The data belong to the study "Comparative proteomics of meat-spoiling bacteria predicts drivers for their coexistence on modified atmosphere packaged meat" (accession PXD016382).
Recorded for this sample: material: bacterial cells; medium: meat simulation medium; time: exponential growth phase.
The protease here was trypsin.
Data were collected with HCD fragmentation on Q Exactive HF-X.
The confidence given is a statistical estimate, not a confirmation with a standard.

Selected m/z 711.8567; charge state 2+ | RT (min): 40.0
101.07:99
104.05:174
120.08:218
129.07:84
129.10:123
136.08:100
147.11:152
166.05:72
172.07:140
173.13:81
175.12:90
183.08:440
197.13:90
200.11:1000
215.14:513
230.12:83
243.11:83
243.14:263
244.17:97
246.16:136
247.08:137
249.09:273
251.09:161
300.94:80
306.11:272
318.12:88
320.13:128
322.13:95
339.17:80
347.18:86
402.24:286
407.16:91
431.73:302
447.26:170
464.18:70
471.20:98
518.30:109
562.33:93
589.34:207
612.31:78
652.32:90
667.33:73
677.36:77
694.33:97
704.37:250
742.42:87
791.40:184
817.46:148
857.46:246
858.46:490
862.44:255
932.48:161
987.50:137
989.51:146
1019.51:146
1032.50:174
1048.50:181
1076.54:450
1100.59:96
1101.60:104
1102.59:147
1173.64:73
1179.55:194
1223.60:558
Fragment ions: 147.11 is y(1) +K | 447.26 is y(4) +TQA | 518.30 is y(5) +A | 589.34 is y(6) +A | 704.37 is y(7) +D | 817.46 is y(8) +L | 932.48 is y(9) +D | 1019.51 is y(10) +S | 1076.54 is y(11) +G | 1223.60 is y(12) +F | 612.31 is y(12)²⁺ | 200.11 is b(2) +AQ | 347.18 is b(3) +F | 129.10 is y(1)-H2O | 667.33 is y(13)-H2O²⁺ | 183.08 is b(2)-NH3 | 407.16 is int FGSD | 101.07 is Q immonium | 120.08 is F immonium
Top hit: AQFGSDLDAATQAK [0.99]
PTMs: none
Theoretical neutral mass: 1421.6787 Da
Precursor error: +14.2 ppm
Explained intensity: 40%
Bond coverage: 10 of 13
Precursor neutral mass: 1421.699 Da
Residues the ladder does not order: A1-Q2, T11-A13